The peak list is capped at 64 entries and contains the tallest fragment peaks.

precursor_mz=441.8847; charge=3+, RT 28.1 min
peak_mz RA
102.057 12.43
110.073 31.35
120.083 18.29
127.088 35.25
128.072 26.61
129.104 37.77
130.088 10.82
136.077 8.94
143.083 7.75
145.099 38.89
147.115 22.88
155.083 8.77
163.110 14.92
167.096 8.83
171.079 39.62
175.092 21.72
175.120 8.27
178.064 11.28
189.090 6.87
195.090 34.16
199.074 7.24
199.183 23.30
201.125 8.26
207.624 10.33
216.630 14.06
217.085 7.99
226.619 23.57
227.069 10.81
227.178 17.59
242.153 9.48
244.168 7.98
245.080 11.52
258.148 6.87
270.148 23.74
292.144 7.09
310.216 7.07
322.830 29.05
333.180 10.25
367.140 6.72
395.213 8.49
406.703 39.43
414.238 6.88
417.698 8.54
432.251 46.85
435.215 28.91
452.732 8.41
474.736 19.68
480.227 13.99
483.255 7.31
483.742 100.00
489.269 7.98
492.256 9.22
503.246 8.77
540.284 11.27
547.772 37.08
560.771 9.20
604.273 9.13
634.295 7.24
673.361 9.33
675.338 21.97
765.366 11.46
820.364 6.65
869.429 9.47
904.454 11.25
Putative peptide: EDLPGHGEGVGEK
Conf.: 0.99
PTMs: none | Molecular formula: C55H86N16O22 | Monoisotopic mass: 1322.6103 Da | Precursor error: +16.6 ppm | Share of listed intensity explained: 47% | Bonds covered: 9 of 12 | Organism: Leuconostoc gasicomitatum | Precursor neutral mass: 1322.632 Da
Fragment assignments: 102.057 = a1 | 110.073 = imm H | 129.104 = y1-H2O | 130.088 = y1-NH3 | 147.115 = y1 | 167.096 = y3^2 | 207.624 = y4-H2O^2 | 216.630 = y4^2 | 217.085 = a2 | 227.069 = b2-H2O | 245.080 = b2 | 258.148 = y2-H2O | 292.144 = PGH internal | 322.830 = y10^3 | 333.180 = y3 | 406.703 = y8^2 | 414.238 = y4-H2O | 432.251 = y4 | 435.215 = y9^2 | 474.736 = y10-H2O^2 | 483.742 = y10^2 | 489.269 = y5 | 540.284 = y11^2 | 675.338 = y7 | 869.429 = y9

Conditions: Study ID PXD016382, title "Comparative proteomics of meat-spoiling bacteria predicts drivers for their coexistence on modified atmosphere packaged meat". Digestion: trypsin. Peptides were fragmented with HCD and the spectra were recorded on Q Exactive HF-X.